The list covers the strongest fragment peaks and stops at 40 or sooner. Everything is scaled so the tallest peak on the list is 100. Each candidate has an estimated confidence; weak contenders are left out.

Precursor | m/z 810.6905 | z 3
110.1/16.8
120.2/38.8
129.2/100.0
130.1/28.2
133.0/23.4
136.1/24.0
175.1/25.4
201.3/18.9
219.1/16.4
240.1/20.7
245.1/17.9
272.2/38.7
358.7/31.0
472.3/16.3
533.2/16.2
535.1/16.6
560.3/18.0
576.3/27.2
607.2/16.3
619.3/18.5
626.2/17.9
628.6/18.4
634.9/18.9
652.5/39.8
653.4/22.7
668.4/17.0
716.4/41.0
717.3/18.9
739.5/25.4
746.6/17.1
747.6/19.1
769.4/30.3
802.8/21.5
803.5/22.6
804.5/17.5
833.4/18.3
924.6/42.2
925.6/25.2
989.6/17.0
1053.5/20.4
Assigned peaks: y1 +R = 175.1, y2 +P = 272.2, y4 +TV = 472.3, y5 +M[+15.9949] = 619.3, y6 +P = 716.4, y6^2 = 358.7, y7 +S = 803.5, y13^2 = 746.6, b5 = 652.5, b10-18^2 = 576.3, a2 = 219.1, Imm-F = 120.2, y6 13C = 717.3
Candidate peptides:
* VFC[+57.0215]NMETGETC[+57.0215]INASPM[+15.9949]TVPR	0.90
Elemental formula: C99H160N28O35S4; Precursor mass error: +0.5 ppm; Matched intensity: 35%; Bond coverage: 8 of 20; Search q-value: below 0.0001; Organism: Mus musculus; Measured neutral mass: 2429.050 Da

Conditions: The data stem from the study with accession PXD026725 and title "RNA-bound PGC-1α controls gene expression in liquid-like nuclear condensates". Sampled organism(s): Mus musculus. The digesting enzyme was trypsin. Fragment m/z values are accurate only to about 0.5.